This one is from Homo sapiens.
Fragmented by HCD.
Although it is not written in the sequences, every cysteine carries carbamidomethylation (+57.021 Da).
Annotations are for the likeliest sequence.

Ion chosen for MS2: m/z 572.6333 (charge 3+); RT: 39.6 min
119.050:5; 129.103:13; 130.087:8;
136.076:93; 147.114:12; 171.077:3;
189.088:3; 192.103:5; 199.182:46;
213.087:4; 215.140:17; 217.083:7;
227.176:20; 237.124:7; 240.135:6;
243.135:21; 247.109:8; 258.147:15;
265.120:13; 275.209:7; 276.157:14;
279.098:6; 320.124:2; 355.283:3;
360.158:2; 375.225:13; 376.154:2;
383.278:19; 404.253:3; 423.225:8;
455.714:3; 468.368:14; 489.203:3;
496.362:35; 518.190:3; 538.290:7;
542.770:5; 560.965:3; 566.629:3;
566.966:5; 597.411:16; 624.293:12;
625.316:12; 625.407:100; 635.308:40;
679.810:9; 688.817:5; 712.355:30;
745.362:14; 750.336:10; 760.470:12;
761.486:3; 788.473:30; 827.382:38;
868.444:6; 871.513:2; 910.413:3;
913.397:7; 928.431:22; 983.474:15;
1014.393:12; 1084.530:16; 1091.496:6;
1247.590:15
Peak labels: y(1)-H2O = 129.103, y(1)-NH3 = 130.087, Y immonium = 136.076, y(1) = 147.114, internal TD-CO = 189.088, internal LL-CO = 199.182, internal LE-CO = 215.140, internal TD = 217.083, internal LL = 227.176, internal YT-CO = 237.124, internal LE = 243.135, internal YT-H2O = 247.109, y(2)-H2O = 258.147, internal YT = 265.120, y(2) = 276.157, a(3) = 355.283, y(3) = 375.225, b(3) = 383.278, y(8)-H2O++ = 455.714, a(4) = 468.368, b(4) = 496.362, y(4) = 538.290, p-H2O+++ = 566.629, p-NH3+++ = 566.966, a(5) = 597.411, y(5) = 625.316, b(5) = 625.407, y(6) = 712.355, b(6) = 788.473, y(7) = 827.382, b(7)-H2O = 871.513, y(8)-H2O = 910.413, y(8) = 928.431, y(9) = 1091.496
Best match: RLLLEYTDSSYVEK, strong, 90%
Modified residues: none; Molecular formula: C77H122N18O26; Mass error: +0.2 ppm; Matched intensity: 73%; From protein: Glutathione S-transferase Mu 5 (GSTM5, P46439); Location: 18-31; Species: Homo sapiens; Measured neutral mass: 1714.878 Da; Stretches of unproven order: R1-L3